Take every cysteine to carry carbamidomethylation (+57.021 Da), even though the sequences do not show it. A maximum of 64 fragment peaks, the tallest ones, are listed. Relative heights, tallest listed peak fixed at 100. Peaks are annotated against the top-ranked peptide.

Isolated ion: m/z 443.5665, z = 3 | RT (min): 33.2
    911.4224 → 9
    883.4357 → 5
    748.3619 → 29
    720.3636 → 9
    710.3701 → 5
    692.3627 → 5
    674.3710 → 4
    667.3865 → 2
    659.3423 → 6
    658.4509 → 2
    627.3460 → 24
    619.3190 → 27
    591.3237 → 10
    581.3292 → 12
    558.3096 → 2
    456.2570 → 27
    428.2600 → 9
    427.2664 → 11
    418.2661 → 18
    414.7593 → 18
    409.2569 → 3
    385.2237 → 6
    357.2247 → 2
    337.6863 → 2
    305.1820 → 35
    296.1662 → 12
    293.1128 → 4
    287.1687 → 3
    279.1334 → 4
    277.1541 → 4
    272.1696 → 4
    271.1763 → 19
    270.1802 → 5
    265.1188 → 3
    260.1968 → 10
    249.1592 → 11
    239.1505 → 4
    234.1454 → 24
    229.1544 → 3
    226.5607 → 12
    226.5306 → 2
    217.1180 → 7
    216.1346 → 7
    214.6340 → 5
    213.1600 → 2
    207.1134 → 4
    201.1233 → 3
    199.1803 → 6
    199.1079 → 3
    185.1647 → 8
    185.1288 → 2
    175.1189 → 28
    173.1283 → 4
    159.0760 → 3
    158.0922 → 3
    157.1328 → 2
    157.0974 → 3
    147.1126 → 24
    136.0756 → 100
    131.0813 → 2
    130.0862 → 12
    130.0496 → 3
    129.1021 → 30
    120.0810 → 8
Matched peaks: y1 at 147.1126, y2 at 234.1454, y3 at 305.1820, y4 at 418.2661, y5 at 581.3292, y6 at 710.3701, b3 at 385.2237, b4 at 456.2570, b5 at 619.3190, b6 at 748.3619, b7 at 911.4224, y1-18 at 129.1021, y1-17 at 130.0862, y2-18 at 216.1346, y2-17 at 217.1180, y3-18 at 287.1687, y4-17^2 at 201.1233, y6-18 at 692.3627, b2-17 at 239.1505, b2-17^2 at 120.0810, a3 at 357.2247, a4 at 428.2600, a5 at 591.3237, a6 at 720.3636, a7 at 883.4357, internal AS-28 at 131.0813, internal IA-28 at 157.1328, internal AS at 159.0760, internal IA at 185.1288, internal YI-28 at 249.1592, internal YE-28 at 265.1188, internal YI at 277.1541, internal YE at 293.1128, imm. Y at 136.0756
Ranked matches:
- VREAYEYIASK	99%
Chemical formula: C60H93N15O19 | Bond coverage: 8 of 10 | From protein: Purine nucleoside phosphorylase (CBS1_02100, A0ABX5QQL9) | Protein's organism: Fervidobacterium changbaicum | Observed mass: 1327.678 Da | Residues whose order the peaks leave open: V1-E3

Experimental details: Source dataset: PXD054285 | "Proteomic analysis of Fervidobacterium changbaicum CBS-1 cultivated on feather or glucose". The sample analysed here came from Fervidobacterium changbaicum. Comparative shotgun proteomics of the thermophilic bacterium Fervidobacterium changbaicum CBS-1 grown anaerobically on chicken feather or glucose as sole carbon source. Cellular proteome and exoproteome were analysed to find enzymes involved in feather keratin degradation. Sample conditions: strain: CBS-1; genome: CP026721. The protein sample was treated with trypsin for digestion. Instrument used: Orbitrap Exploris 480.